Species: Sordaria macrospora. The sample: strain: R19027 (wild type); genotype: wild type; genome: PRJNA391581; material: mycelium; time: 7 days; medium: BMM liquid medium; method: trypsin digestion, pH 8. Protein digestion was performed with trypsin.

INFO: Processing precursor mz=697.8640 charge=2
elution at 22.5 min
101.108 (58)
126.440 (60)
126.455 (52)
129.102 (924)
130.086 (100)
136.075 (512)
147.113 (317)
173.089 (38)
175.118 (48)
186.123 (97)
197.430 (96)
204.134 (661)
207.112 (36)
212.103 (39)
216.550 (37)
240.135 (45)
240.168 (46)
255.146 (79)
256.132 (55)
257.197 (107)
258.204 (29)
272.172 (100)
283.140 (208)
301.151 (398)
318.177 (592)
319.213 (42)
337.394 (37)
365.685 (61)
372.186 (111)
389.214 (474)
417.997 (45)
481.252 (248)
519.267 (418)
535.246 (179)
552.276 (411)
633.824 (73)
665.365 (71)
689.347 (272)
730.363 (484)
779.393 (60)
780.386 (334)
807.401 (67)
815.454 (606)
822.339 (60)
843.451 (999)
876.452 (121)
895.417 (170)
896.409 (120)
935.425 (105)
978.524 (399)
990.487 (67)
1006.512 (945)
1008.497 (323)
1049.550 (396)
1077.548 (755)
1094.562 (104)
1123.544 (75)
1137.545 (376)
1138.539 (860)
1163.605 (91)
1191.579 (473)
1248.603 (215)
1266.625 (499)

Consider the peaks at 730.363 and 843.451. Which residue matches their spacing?
With a residue mass of 113.084, leucine or isoleucine (L/I) matches the gap of 113.088.

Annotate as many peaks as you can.
147.113 is y1+ +K, 204.134 is y2+ +G, 318.177 is y3+ +N, 389.214 is y4+ +A, 552.276 is y5+ +Y, 665.365 is y6+ +I, 779.393 is y7+ +N, 876.452 is y8+ +P, 990.487 is y9+ +N, 519.267 is b4+, 730.363 is b6+ +PN, 365.685 is b6++, 843.451 is b7+ +I, 1006.512 is b8+ +Y, 1077.548 is b9+ +A, 1191.579 is b10+ +N, 1248.603 is b11+ +G, 129.102 is y1-H2O+, 130.086 is y1-NH3+, 186.123 is y2-H2O+, 301.151 is y3-NH3+, 372.186 is y4-NH3+, 535.246 is y5-NH3+, 815.454 is a7+, 1049.550 is a9+, 689.347 is precursor-NH3++, 212.103 is int. NP, 101.108 is K immonium, 136.075 is Y immonium

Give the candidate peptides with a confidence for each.
TRFNPNIYANGK
Est. probability: 99%

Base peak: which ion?
m/z: 843.451 | Ion: b7+ | Description: the first 7 residues (TRFNPNI), charge 1+

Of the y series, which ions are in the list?
y1, y2, y3, y4, y5, y6, y7, y8 and y9.

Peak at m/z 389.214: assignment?
m/z 389.214 is y4+: the last 4 residues (ANGK), charge 1+.